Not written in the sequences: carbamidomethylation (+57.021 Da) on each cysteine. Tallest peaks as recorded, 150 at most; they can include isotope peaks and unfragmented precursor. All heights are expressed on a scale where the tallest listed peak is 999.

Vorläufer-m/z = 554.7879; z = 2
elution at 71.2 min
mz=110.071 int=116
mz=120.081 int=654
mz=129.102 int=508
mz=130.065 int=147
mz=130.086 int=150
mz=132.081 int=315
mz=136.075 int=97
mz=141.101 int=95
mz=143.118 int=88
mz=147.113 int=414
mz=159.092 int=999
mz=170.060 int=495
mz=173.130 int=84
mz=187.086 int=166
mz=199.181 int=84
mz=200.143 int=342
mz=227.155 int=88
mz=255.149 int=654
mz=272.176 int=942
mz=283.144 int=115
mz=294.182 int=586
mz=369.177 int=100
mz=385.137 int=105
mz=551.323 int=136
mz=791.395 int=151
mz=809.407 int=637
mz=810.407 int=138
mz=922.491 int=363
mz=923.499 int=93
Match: WIEESGLFK (near certain, 99%)
Elemental formula: C53H77N11O15 | Mass error: +1.1 ppm | Bonds covered: 5 of 8 | Organism: Solanum lycopersicum | Order not fixed by the main ion series: S5-L7
Ion assignments: 120.081 = immonium F, 129.102 = y1-H2O, 130.086 = y1-NH3, 147.113 = y1, 159.092 = immonium W, 272.176 = a2, 294.182 = y2, 551.323 = y5, 791.395 = y7-H2O, 809.407 = y7, 810.407 = y7 iso1, 922.491 = y8, 923.499 = y8 iso1

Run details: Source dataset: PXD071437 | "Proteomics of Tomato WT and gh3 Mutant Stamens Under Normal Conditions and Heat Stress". Sampled organism(s): Solanum lycopersicum. Sample details: strain: Micro-Tom; material: stamens from 10 mm floral buds. The protein sample was treated with trypsin for digestion. The mass spectrometer used for acquisition was Q Exactive.